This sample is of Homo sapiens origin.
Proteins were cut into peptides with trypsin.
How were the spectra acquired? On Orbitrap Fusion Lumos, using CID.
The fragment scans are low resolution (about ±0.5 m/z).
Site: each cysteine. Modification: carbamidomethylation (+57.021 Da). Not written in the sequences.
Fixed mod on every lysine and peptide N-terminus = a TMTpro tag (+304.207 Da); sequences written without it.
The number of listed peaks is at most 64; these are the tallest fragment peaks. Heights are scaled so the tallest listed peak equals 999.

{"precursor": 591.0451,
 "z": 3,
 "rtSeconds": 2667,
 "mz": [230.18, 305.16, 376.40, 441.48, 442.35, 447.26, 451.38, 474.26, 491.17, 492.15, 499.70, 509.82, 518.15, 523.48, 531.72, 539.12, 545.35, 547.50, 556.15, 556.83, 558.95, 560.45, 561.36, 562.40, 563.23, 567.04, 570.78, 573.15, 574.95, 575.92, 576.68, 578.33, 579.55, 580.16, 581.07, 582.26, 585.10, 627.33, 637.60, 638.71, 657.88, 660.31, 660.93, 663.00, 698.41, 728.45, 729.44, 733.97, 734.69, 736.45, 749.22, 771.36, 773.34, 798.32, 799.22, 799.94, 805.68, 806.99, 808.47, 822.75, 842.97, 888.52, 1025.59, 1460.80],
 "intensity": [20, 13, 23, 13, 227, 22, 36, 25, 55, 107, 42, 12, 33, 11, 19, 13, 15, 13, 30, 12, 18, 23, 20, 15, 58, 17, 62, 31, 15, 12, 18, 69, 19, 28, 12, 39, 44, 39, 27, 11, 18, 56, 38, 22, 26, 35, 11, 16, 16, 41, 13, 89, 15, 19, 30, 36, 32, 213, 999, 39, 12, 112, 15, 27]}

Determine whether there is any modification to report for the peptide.
None.

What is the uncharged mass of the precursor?
1770.113 Da, i.e. (m/z − 1.00728) × 3.

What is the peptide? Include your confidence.
AAAAALDKK
Posterior probability: 99%

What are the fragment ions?
451.38  y1+
499.70  y3++
627.33  y6++
663.00  y7++
698.41  y8++
376.40  b1+
447.26  b2+
518.15  b3+
660.31  b5+
888.52  b7+
660.93  b8++
442.35  y2++ or y7+++
585.10  precursor-H2O+++

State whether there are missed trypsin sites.
Yes, 1; the enzyme did not cut after K8.

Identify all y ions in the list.
y1, y3, y6, y7 and y8.

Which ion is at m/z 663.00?
Ion y7++ is the peak at m/z 663.00: the last 7 residues (AAALDKK), charge 2+.

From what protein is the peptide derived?
Myosin-6 (MYH6, P13533), residues 1439 to 1447 (other genes whose proteins hold it: 2).